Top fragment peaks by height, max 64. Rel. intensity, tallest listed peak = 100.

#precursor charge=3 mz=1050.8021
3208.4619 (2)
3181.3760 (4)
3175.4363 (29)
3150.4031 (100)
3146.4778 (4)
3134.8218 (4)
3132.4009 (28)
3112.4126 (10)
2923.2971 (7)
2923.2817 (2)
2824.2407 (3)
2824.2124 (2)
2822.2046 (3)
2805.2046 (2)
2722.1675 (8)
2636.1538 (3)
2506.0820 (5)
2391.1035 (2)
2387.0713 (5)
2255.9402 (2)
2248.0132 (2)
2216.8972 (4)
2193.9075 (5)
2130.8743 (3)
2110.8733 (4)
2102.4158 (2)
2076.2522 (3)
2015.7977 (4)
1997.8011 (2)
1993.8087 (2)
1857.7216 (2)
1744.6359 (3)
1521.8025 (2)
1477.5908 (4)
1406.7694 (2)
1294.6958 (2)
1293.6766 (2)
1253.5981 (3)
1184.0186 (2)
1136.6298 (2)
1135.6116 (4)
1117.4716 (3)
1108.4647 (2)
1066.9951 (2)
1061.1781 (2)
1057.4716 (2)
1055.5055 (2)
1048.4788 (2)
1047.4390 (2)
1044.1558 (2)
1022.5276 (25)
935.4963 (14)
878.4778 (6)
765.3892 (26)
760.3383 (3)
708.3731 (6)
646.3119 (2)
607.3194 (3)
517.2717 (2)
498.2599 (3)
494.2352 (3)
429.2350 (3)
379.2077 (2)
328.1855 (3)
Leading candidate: EVVTSEDGSDC[+57.0215]PEAMDLGTLSGIGTLDGFR + a sodium ion in place of a proton (+21.982 Da) (site open)
P(correct): 90%
Organism: Homo sapiens
Precursor neutral mass: 3149.384 Da
Fragment assignments: y3 +GFR (379.21), y4 +D (494.24), y5 +L (607.32), y6 +T (708.37), y7 +G (765.39), y8 +I (878.48), y9 +G (935.50), y10 +S (1022.53), y11 +L (1135.61), y13 +GT (1293.68), y14 +L (1406.77), y15 +D (1521.80), y20++ (1055.51), y24 (2506.08), y26 +SE (2722.17), b3 +EVV (328.19), b4 +T (429.24), b7 +SED (760.34), b16 (1744.64), b17 +L (1857.72), b19 +GT (2015.80), y27-H2O (2805.20), b5-H2O (498.26), b19-H2O (1997.80), b20-H2O (2110.87), parent (3150.40)

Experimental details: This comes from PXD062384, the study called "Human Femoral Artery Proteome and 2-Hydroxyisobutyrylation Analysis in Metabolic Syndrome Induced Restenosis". The origin of the sample is Homo sapiens. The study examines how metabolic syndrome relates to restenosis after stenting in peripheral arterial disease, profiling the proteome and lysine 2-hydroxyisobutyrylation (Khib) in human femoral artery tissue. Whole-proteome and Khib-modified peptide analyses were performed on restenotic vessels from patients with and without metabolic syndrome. Digestion of the proteins employed trypsin. Acquisition was done on timsTOF Pro. Fragment peaks have been charge-reduced to 1+ wherever their charge could be determined.